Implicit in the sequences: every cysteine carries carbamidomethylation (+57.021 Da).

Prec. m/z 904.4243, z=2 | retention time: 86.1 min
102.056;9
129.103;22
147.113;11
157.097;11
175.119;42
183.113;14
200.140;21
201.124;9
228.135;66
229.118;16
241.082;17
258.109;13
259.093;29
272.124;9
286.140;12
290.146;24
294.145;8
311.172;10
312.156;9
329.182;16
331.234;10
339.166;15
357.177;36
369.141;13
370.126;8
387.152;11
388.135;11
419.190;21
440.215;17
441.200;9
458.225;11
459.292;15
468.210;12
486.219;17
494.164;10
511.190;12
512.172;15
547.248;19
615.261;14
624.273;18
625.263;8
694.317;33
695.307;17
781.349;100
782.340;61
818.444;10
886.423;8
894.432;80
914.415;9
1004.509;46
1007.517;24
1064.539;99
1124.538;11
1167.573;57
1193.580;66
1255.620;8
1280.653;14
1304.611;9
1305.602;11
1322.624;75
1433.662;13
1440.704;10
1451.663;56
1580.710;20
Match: AGVEEQ(+0.98)EGLLSFQEDR, almost certain
Mods: deamidation on Q6
Chemical formula: C76H118N20O31
Calculated monoisotopic mass: 1806.8272 Da
Mass error: +3.8 ppm
Bonds covered: 13 of 15
Neutral mass: 1806.834 Da
Residues whose order the peaks leave open: A1-V3
Peak annotations: E immonium 102.056; internal GV-CO 129.103; internal GV 157.097; y1+ 175.119; internal LS-H2O 183.113; a3+ 200.140; internal LS 201.124; b3+ 228.135; internal VE 229.118; internal EE-H2O 241.082; internal QE 258.109; internal EE 259.093; internal GVE 286.140; y2+ 290.146; a4+ 329.182; b4-H2O+ 339.166; b4+ 357.177; internal EEQ(+0.98)-H2O 370.126; internal EEQ(+0.98) 388.135; y3+ 419.190; a5+ 458.225; b5-H2O+ 468.210; b5+ 486.219; y4+ 547.248; b6+ 615.261; y5+ 694.317; y6+ 781.349; y13-NH3++ 782.340; y7+ 894.432; b9+ 914.415; y8+ 1007.517; y9+ 1064.539; y10+ 1193.580; y11-H2O+ 1304.611; y11-NH3+ 1305.602; y11+ 1322.624; y12-H2O+ 1433.662; y12+ 1451.663; y13+ 1580.710

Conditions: This one is from Homo sapiens. The proteins underwent trypsin digestion. Ion dissociation was performed by HCD.